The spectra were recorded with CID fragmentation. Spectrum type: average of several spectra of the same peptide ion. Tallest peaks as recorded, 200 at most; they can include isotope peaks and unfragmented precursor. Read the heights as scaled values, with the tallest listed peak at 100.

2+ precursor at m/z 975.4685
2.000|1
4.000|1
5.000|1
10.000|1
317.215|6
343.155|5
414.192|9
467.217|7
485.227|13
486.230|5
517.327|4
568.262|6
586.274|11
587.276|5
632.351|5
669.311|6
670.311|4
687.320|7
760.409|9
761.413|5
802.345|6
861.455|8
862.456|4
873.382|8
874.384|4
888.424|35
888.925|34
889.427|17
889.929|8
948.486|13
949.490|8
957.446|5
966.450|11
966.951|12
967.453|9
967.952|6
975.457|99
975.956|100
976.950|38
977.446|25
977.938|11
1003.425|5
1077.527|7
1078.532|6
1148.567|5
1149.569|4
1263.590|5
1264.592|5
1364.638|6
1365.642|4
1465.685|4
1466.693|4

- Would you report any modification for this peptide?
  The answer is no.

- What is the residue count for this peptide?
  Number of residues: 21.

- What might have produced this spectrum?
  SSPAAATTDAESTGADSIAVK
How sure: confident

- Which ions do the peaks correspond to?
  317.215 → y3
343.155 → b4
414.192 → b5
467.217 → b6-H2O
485.227 → b6
486.230 → b6 isotope
517.327 → y5
568.262 → b7-H2O
586.274 → b7
587.276 → b7 isotope
632.351 → y6
669.311 → b8-H2O
670.311 → b8-H2O isotope
687.320 → b8
760.409 → y8
761.413 → y8 isotope
802.345 → b9
861.455 → y9
862.456 → y9 isotope
873.382 → b10
874.384 → b10 isotope
888.424 → y19 2+
888.925 → y19 2+ isotope
889.427 → y19 2+ 2nd isotope
889.929 → y19 2+ 3rd isotope
948.486 → y10
949.490 → y10 isotope
966.450 → parent-H2O 2+
966.951 → parent-H2O 2+ isotope
967.453 → parent-H2O 2+ 2nd isotope
967.952 → parent-H2O 2+ 3rd isotope
975.457 → parent 2+
975.956 → parent 2+ isotope
1077.527 → y11
1078.532 → y11 isotope
1148.567 → y12
1149.569 → y12 isotope
1263.590 → y13
1264.592 → y13 isotope
1364.638 → y14
1365.642 → y14 isotope
1465.685 → y15
1466.693 → y15 isotope

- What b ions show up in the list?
  b4, b5, b6, b7, b8, b9 and b10.

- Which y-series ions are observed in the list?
  y3, y5, y6, y8, y9, y10, y11, y12, y13, y14, y15 and y19.

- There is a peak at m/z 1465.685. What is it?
  m/z 1465.685, ion y15, the last 15 residues (TTDAESTGADSIAVK), charge 1+.